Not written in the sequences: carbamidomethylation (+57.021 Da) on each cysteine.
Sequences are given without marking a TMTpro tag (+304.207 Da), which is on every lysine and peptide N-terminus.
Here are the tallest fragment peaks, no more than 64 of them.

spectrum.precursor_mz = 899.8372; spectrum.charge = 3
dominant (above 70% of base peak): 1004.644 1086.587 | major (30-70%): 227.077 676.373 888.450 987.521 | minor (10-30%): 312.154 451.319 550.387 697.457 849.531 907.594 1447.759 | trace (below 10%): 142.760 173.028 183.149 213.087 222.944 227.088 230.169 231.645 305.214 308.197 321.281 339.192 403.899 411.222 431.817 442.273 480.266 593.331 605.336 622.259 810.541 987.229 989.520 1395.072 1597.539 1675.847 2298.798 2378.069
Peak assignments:
451.32,y1 +K
550.39,y2 +V
697.46,y3 +F
810.54,y4 +L
907.59,y5 +P
1004.64,y6 +P
442.27,b1 +H
605.34,b2 +Y
676.37,b3 +A
888.45,b5 +PD
987.52,b6 +V
1086.59,b7 +V
593.33,b8^2 +V
1447.76,b10 +FD
1675.85,b12-H2O
213.09,PD internal
308.20,PPL internal
312.15,PDV internal
411.22,PDVV internal
305.21,tag ion
Suggested sequence: HYAPDVVVFDVM(ox)PPLFVK (99%)
Modifications: oxidation on M12; Elemental formula: C117[13C]14H199N23[15N]4O31S; Precursor error: +0.0 ppm; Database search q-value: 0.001

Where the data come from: Digest: trypsin. The mass spectrometer was Orbitrap Exploris 480. Fragment m/z values are singly charged equivalents where a charge could be assigned, and as recorded otherwise.